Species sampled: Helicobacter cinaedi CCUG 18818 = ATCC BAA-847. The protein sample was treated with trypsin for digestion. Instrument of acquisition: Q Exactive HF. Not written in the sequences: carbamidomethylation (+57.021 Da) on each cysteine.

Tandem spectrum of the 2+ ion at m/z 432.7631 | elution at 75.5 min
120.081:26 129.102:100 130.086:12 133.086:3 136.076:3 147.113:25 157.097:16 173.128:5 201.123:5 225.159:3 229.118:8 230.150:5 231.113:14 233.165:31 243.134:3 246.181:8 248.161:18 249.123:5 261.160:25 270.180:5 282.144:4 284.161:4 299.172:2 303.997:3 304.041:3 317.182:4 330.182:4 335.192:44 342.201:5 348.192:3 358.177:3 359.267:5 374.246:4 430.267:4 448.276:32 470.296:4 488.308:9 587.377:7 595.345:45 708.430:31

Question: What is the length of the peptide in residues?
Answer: 8 residues long.

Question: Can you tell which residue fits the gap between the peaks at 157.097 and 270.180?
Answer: Peak-to-peak difference 113.083; matches leucine or isoleucine (L/I), residue mass 113.084.

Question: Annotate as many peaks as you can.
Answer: {"y1": 147.113, "y2": 248.161, "y3": 335.192, "y4": 448.276, "y5": 595.345, "y6": 708.430, "b2": 157.097, "b3": 270.180, "y1-17": 130.086, "y2-18": 230.150, "y3-18": 317.182, "y4-18": 430.267, "a2": 129.102, "int(IS-28)": 173.128, "int(IS)": 201.123, "int(LF-28)": 233.165, "int(LF)": 261.160, "int(FIS-18)": 330.182, "int(FIS)": 348.192, "int(LFI)": 374.246, "immonium F": 120.081}

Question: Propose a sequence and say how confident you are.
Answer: GVLFISTK - 0.99

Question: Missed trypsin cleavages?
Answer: None were missed.

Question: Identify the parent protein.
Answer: Large ribosomal subunit protein bL25 (rplY, A0AAI8MLH2), residues 115 to 122.

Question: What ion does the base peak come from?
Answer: mz=129.102; ion=a2; description=the first 2 residues (GV), charge 1+, minus CO